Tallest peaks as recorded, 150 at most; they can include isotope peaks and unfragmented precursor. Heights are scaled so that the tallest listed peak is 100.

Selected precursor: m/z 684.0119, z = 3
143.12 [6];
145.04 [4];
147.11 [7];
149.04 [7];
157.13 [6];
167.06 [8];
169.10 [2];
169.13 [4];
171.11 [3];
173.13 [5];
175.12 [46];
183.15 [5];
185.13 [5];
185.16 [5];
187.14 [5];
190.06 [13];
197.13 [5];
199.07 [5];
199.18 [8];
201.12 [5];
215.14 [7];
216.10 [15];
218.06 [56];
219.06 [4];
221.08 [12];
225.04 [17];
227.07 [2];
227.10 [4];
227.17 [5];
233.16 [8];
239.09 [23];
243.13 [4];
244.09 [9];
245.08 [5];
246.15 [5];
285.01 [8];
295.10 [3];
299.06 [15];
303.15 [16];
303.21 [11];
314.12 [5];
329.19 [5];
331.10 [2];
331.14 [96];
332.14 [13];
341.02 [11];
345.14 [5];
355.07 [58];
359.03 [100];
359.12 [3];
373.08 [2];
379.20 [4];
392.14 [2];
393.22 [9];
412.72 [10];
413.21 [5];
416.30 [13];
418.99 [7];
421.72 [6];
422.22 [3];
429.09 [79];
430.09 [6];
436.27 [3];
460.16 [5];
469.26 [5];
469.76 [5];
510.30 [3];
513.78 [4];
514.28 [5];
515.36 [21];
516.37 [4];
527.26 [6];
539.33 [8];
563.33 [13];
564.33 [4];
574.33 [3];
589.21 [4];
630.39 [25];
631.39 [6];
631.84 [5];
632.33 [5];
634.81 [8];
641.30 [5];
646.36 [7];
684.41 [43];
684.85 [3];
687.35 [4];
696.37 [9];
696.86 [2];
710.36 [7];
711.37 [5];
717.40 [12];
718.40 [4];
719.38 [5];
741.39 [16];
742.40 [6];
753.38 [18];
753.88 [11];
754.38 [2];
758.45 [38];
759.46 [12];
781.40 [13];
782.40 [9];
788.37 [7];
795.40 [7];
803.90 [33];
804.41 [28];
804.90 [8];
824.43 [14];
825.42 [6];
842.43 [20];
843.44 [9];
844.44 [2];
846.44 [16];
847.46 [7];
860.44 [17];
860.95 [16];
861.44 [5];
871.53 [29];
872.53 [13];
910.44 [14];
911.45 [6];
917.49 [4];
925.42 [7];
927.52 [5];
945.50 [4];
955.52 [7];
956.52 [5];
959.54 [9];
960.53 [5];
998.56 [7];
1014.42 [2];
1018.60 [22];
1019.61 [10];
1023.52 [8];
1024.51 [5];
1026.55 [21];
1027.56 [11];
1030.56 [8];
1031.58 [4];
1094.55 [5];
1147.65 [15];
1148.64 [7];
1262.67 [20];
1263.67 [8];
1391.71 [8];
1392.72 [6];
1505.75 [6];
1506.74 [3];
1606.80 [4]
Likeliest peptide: C(cam)GLITNEDEFLQDVLKR (prob. 0.99)
Error: -3.0 ppm
Bonds covered: 16 of 16
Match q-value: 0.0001
Stretches of unproven order: none
What each peak is:
ion	m/z
b3	331.14
b2	218.06
y1	175.12
y6	758.45
y13^2	803.90
y7	871.53
y13^2 13C	804.41
y5	630.39
y8	1018.60
y4	515.36
y10	1262.67
y12^2	753.38
y14^2	860.44
a3	303.15
y14^2 13C	860.95
y9	1147.65
int(TN)	216.10
y3	416.30
y7 13C	872.53
b3 13C	332.14
a2	190.06
y6 13C	759.46
y2	303.21
y12^2 13C	753.88
y8 13C	1019.61
int(NE)	244.09
y11^2	696.37
y11	1391.71
y10 13C	1263.67
int(LI-CO)	199.18
y13-NH3^2	795.40
int(IT)	215.14
y9 13C	1148.64
b5-H2O	527.26
int(GL-CO)	143.12
y5 13C	631.39
y11 13C	1392.72
y12	1505.75
int(IT-CO)	187.14
int(ED)	245.08
int(TNED)	460.16
int(IT-H2O)	197.13
y14^2 13C2	861.44
int(TNE)	345.14
int(LI)	227.17
y10^2	631.84
b6-H2O	641.30
y13	1606.80
y11-H2O^2	687.35
y4 13C	516.37
y16^2	945.50
b2 13C	219.06
y12 13C	1506.74
y9^2	574.33
y7^2	436.27
int(NED)	359.12
int(GL)	171.11
y12^2 13C2	754.38
int(ED-H2O)	227.07
b9-H2O	1014.42
int(DEF)	392.14

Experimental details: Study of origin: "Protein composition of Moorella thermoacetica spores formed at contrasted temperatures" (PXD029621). The specimen is from Moorella thermoacetica ATCC 39073. Recorded for this sample: strain: ATCC 39073; material: spores; treatment: sporulation at 55 °C; medium: meat liver agar; extract: total spore protein extract. The enzyme used for digestion was trypsin. Mass spectrometer Exactive Plus, fragmentation HCD.